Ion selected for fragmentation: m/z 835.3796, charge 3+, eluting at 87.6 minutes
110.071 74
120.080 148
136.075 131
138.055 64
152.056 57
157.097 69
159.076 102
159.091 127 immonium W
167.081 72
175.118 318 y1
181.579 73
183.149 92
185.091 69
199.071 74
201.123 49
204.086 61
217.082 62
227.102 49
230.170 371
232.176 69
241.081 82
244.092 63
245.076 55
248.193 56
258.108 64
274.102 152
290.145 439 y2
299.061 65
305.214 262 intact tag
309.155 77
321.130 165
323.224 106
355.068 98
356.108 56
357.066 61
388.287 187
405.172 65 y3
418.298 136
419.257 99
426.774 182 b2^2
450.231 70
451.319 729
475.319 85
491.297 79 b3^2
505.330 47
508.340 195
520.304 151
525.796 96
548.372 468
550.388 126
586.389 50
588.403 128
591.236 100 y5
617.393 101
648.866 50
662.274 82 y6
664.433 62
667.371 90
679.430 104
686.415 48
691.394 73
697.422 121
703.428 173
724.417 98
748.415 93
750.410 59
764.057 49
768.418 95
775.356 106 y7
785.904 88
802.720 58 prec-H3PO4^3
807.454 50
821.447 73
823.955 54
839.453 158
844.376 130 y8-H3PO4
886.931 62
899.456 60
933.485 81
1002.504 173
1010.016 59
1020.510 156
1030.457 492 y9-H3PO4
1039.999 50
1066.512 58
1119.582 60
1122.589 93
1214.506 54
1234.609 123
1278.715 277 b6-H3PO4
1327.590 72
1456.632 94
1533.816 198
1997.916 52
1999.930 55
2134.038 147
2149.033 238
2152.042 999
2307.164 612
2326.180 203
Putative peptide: (tmtpro)-K(tmtpro)DELS(ph)DWS(ph)LAGEDDR [very strong, 99%]
Modified residues: a TMTpro tag on the N-terminus, a TMTpro tag on K1, phosphorylation on S5 and phosphorylation on S8
Elemental formula: C88[13C]14H162N22[15N]4O42P2
Source protein: RNA-binding protein FXR1 (Fxr1, Q61584)
Position in protein: 445-459
Protein's organism: Mus musculus
Residues the ladder does not order: K1-D2, L4-S8, G11-E12

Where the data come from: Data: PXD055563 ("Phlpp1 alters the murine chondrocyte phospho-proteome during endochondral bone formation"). Sample species: Mus musculus. Cell lysis in SDS/TEAB, S-trap trypsin digestion, TMTpro labelling, basic pH fractionation into 12 concatenated fractions; part analysed as total proteome, rest Fe-NTA phosphopeptide enriched; nanoLC C18 120 min gradient, Orbitrap Eclipse DDA. The sample: material: chondrocytes; extract: phosphopeptide enriched (Fe-NTA); fraction: 11. Digest: trypsin.